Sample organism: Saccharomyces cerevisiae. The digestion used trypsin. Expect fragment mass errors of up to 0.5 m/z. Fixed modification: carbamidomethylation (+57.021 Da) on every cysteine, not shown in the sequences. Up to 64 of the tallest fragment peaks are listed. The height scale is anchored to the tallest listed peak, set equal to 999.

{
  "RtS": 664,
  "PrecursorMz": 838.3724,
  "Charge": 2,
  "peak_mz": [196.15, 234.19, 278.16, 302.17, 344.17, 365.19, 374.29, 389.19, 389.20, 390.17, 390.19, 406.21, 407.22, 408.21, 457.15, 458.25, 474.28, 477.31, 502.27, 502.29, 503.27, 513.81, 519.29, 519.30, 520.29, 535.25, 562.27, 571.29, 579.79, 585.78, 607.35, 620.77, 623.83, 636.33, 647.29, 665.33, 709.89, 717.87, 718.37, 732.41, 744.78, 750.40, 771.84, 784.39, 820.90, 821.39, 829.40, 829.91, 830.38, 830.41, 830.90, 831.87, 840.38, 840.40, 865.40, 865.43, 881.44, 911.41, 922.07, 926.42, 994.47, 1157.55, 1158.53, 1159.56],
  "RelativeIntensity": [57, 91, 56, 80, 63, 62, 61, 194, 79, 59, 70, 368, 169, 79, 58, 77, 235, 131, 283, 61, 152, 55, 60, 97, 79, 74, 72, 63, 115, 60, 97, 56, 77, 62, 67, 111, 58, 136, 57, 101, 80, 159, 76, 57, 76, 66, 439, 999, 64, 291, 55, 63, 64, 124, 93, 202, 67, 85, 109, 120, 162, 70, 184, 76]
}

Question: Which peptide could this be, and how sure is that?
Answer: QNYIYEDGSEGSVSK
Match confidence: 0.99

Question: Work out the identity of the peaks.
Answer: {"234.19": "y2", "477.31": "y5", "750.40": "y8", "865.43": "y9", "994.47": "y10", "1157.55": "y11", "406.21": "b3", "519.30": "b4", "926.42": "b7", "732.41": "y8-H2O", "389.19": "b3-NH3", "502.27": "b4-NH3", "665.33": "b5-NH3", "829.40": "parent-H2O++"}